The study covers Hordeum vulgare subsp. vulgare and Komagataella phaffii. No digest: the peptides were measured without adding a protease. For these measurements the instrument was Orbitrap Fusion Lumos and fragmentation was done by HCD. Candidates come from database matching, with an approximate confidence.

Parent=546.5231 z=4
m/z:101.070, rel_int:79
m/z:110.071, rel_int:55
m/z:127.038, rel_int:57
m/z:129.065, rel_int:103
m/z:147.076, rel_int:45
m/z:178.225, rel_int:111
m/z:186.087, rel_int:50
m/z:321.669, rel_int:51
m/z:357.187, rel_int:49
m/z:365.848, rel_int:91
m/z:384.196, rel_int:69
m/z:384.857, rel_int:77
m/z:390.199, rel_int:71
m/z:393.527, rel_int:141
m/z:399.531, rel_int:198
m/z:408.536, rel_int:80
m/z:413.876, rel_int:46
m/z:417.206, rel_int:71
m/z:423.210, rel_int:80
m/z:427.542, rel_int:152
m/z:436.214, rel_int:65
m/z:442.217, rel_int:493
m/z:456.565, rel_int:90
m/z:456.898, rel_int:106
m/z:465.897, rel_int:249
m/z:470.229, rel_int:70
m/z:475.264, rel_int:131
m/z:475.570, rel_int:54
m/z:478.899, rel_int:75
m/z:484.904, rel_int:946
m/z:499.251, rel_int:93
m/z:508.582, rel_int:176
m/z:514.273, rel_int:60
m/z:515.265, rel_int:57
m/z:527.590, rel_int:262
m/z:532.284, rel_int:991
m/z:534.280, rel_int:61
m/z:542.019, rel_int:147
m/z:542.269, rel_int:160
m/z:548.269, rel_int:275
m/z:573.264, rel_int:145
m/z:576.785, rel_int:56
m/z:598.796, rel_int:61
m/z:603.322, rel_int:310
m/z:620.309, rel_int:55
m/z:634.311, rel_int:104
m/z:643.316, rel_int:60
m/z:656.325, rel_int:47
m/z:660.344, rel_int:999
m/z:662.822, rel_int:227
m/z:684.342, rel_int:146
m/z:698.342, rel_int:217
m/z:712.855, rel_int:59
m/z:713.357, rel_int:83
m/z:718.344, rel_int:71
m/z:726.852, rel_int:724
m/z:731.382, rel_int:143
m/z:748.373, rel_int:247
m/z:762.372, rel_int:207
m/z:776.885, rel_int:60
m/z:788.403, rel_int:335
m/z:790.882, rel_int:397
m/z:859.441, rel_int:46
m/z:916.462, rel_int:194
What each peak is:
mz,ion
475.264,y5+
532.284,y6+
603.322,y7+
660.344,y8+
731.382,y9+
788.403,y10+
859.441,y11+
408.536,b11+++
662.822,b12++
442.217,b12+++
698.342,b13++
465.897,b13+++
726.852,b14++
484.904,b14+++
762.372,b15++
508.582,b15+++
790.882,b16++
527.590,b16+++
514.273,y6-H2O+
643.316,y8-NH3+
321.669,y8-H2O++
357.187,y9-H2O++
718.344,b14-NH3++
101.070,a1+
542.019,parent-H2O++++
542.269,parent-NH3++++
129.065,internal AG
186.087,internal GAG
110.071,Imm-H
Top hit: QSRAEETRAGHTAGAGAGAGTRA
Confidence in the match: probable
Modifications: none | Formula: C85H143N35O33 | Monoisotopic mass: 2182.0588 Da | Cleavages seen: 8 of 22 | Order taken from the database: Q1-H11, A19-A23